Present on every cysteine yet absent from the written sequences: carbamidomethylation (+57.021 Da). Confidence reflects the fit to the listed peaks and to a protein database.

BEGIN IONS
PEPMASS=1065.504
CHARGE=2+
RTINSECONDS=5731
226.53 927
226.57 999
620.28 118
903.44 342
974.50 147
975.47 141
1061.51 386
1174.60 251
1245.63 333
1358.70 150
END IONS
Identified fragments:
903.44  y8
1061.51  y10
1174.60  y11
1245.63  y12
Candidates:
- MSSFGDFIALSAPCDLATAR [strong, 90%]
Modifications: only the fixed ones; Explained intensity: 35%; Bond coverage: 4 of 19; Measured neutral mass: 2128.993 Da

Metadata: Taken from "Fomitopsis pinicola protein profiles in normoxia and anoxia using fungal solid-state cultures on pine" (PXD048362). The specimen is from Fomitopsis pinicola. Proteins run briefly into SDS-PAGE, excised as a single band, trypsin digested; peptides analysed by LC-MS/MS on an Orbitrap (Q-Exactive HF / Exploris 480). Protease used: trypsin. MS instrument: Orbitrap Exploris 480.